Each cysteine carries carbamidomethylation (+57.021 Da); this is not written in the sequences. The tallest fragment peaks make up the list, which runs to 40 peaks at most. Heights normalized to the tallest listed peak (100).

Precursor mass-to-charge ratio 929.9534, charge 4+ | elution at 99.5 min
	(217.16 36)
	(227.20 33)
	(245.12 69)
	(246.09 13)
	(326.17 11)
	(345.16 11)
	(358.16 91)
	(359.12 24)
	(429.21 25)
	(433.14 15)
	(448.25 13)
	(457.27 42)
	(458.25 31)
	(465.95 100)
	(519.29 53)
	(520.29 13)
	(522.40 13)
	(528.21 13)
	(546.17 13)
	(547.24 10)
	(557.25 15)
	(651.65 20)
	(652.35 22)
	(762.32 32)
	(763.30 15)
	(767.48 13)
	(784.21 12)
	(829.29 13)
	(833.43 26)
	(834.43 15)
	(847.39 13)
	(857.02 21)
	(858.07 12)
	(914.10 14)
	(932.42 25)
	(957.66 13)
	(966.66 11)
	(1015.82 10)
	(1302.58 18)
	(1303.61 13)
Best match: STPFIVPSSPTEQGGRKDEPMDMSVIPAGGEPFQK - 90%
Mods: none; Molecular formula: C162H254N42O54S2; Monoisotopic mass: 3715.7862 Da; Explained intensity: 39%; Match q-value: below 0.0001; Organism: Mus musculus; Measured neutral mass: 3715.784 Da
Explained peaks: y(9)^2 465.95, y(4) 519.29, b(4)^2 217.16, y(7) 762.32, y(8) 833.43, y(24)^2 1302.58, y(7) iso1 763.30, y(8) iso1 834.43, b(4) 433.14, b(5)-H2O 528.21, y(4) iso1 520.29, b(8) 829.29, y(10)^2 522.40, b(5) 546.17

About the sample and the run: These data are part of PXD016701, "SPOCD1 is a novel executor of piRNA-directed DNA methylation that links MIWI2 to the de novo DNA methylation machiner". In terms of species, the sample is from Mus musculus. Conditions of this sample: material: foetal testis; time: embryonic day 16.5; genotype: wild type; treatment: benzonase; extract: anti-HA immunoprecipitation. The digestion used trypsin. Instrument: Orbitrap Fusion Lumos, HCD. Low-resolution MS/MS; allow 0.5 m/z on fragment masses.